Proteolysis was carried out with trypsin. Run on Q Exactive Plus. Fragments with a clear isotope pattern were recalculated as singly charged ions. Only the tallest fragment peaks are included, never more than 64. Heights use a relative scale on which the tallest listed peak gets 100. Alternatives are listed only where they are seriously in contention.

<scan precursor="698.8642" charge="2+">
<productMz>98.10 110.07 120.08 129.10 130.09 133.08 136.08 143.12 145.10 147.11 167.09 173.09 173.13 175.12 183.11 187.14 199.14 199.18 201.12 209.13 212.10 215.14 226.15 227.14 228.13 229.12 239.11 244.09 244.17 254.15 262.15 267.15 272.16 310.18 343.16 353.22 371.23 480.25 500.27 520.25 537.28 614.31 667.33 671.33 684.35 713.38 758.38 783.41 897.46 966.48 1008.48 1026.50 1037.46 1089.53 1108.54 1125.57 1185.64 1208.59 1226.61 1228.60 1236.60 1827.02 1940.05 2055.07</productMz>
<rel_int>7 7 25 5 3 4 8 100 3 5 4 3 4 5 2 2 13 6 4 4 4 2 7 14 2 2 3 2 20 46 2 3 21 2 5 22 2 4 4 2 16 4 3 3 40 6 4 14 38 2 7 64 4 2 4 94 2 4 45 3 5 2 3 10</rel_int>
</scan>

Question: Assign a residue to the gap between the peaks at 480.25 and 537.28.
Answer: The peaks are 57.03 apart, matching glycine (G) with residue mass 57.02.

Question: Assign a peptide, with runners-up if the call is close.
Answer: [Carbamidomethyl]-ITVENVFGGTFR
ID confidence: 0.85

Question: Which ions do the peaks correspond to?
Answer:
a1	143.12
y10	1125.57
y9	1026.50
b2-18	254.15
y11	1226.61
y6	684.35
y8	897.46
Imm-F	120.08
b3-18	353.22
b2	272.16
a2	244.17
y5	537.28
y7	783.41
y9-18	1008.48
b6	713.38
internal-VEN	343.16
y1	175.12
b5	614.31
internal-TV-28	173.13
y10-17	1108.54
y4	480.25
b4	500.27
internal-TV	201.12
y5-17	520.25
internal-VE	229.12
internal-EN	244.09
b3	371.23
internal-TV-18	183.11

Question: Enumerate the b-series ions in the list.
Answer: b2, b3, b4, b5 and b6.

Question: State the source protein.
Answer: Dipeptidyl-peptidase-4 (SAMN05444388_101522, A0A1M5GQZ5), residues 23 to 34.